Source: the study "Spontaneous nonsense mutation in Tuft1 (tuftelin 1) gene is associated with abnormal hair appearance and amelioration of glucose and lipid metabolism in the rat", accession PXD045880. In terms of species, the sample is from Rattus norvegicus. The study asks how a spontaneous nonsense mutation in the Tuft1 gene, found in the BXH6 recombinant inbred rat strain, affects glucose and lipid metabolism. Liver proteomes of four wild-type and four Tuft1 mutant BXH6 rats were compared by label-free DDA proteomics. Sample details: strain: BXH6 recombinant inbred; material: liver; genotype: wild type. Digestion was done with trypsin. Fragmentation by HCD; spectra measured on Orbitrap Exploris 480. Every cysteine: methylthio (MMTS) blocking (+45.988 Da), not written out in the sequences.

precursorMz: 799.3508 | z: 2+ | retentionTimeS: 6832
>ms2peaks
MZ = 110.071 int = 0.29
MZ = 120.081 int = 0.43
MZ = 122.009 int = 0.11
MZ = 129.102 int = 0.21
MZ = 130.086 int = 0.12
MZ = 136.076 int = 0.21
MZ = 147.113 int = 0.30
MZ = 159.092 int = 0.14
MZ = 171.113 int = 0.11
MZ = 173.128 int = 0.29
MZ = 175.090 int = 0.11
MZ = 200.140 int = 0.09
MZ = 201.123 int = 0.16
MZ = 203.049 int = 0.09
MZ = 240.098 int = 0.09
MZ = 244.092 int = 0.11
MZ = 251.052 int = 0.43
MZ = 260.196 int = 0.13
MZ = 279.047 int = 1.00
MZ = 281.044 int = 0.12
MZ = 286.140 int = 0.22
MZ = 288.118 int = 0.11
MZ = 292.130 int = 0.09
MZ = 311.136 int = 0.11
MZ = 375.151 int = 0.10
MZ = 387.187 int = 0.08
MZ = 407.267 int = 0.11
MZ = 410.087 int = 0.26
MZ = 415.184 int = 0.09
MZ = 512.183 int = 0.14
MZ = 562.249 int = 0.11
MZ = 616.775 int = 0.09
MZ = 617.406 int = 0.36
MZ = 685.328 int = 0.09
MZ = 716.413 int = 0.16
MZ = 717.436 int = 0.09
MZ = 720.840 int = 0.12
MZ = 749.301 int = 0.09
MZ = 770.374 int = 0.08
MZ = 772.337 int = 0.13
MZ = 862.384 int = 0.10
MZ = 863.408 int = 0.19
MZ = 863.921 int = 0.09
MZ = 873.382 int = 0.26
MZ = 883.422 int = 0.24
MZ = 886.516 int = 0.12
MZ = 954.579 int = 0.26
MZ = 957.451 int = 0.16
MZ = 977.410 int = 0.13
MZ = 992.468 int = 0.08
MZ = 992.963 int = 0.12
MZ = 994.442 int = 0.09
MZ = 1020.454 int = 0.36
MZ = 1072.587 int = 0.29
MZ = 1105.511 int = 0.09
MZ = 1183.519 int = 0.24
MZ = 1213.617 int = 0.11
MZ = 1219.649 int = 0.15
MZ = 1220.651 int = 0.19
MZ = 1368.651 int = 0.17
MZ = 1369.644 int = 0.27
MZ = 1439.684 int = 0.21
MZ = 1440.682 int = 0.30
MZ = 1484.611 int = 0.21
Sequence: IGDEYFTFITDCK
Confidence in the match: very strong, 99%
Other candidates: none close
Modifications: only the fixed ones
Chemical formula: C72H104N14O23S2
Theoretical neutral mass: 1596.6840 Da
Intensity explained: 27%
Organism: Rattus norvegicus
Measured neutral mass: 1596.687 Da
Residues the ladder does not order: F8-I9, T10-C12
Ions assigned: y1 at 147.113, y4 at 512.183, y6 at 772.337, y7 at 873.382, y8 at 1020.454, y9 at 1183.519, y12 at 1484.611, b2 at 171.113, b3 at 286.140, b4 at 415.184, y1-18 at 129.102, y1-17 at 130.086, a4 at 387.187, immonium F at 120.081, immonium Y at 136.076